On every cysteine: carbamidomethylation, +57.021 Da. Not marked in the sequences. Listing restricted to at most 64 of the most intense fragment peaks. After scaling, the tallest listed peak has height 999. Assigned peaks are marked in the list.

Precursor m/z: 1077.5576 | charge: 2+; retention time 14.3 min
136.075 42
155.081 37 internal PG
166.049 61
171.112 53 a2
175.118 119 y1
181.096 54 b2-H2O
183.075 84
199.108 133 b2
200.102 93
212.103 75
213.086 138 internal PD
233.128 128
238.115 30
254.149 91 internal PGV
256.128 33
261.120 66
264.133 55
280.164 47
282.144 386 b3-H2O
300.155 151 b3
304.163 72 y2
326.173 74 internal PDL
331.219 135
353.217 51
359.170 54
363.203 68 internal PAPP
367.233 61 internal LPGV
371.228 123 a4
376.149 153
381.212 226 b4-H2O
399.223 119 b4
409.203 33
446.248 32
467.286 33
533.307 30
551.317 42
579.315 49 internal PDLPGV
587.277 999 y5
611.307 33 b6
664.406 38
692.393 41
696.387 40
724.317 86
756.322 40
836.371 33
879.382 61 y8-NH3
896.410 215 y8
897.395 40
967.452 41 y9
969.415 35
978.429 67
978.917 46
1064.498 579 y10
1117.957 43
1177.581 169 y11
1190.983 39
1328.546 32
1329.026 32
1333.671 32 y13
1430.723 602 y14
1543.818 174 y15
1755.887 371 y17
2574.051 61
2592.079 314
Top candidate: TPTVPDLPGVLPAPPDGPEER - 0.99
Formula: C96H152N24O32 | Share of listed intensity explained: 70% | Neutral mass: 2153.101 Da | Residues the ladder does not order: T1-P2, P5-D6, G9-V10, P14-D16, G17-E19

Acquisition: The digesting enzyme was trypsin. Acquisition was done on Orbitrap Fusion Lumos.